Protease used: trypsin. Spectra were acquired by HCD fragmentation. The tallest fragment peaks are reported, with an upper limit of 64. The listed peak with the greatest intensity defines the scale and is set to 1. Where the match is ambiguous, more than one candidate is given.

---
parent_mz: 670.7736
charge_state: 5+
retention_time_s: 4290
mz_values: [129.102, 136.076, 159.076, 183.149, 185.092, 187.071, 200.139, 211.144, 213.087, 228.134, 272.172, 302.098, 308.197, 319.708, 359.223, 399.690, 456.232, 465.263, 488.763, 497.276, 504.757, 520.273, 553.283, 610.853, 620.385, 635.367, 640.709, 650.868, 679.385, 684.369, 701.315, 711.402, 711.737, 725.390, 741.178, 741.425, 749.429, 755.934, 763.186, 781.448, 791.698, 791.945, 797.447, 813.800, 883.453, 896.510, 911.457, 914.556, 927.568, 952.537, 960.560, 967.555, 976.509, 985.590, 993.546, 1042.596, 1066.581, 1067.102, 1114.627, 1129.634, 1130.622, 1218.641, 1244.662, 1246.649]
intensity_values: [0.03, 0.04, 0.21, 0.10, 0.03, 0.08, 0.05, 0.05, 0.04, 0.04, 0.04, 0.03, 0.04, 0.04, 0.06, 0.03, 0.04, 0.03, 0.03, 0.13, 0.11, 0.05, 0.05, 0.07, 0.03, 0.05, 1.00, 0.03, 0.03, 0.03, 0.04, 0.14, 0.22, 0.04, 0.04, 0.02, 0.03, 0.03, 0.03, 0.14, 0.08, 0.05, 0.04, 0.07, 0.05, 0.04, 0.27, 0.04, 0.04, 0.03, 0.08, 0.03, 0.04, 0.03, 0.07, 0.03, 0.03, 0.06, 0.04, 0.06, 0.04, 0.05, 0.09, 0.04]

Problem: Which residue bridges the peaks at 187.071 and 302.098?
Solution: Gap: 115.027 | Match: aspartate (D) | Residue mass: 115.027

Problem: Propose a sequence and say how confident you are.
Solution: DADSGVRPLPPLPDPGVRPLPPLPEELPRPR (confidence 0.99)

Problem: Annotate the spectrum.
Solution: 159.076 [a2] | 183.149 [int. PL-CO] | 185.092 [int. PD-CO] | 187.071 [b2] | 211.144 [int. PL] | 213.087 [int. PD] | 272.172 [y2] | 302.098 [b3] | 308.197 [int. PLP] | 319.708 [y5(2+)] | 399.690 [b8(2+)] | 456.232 [b9(2+)] | 488.763 [y8-NH3(2+)] | 497.276 [y8(2+)] | 504.757 [b10(2+)] | 520.273 [int. PPLPD] | 553.283 [b11(2+)] | 620.385 [int. PGVRPL] | 640.709 [y17(3+)] | 650.868 [y11(2+)] | 701.315 [b7] | 711.402 [y19(3+)] | 711.737 [y19(3+) M+1] | 755.934 [y13(2+)] | 781.448 [y21(3+)] | 813.800 [y22(3+)] | 911.457 [b9] | 960.560 [y17(2+)] | 976.509 [y8-NH3] | 993.546 [y8] | 1114.627 [y20-NH3(2+)] | 1218.641 [b12]

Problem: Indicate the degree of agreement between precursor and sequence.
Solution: Error +0.3 ppm vs. calculated m/z 670.7734.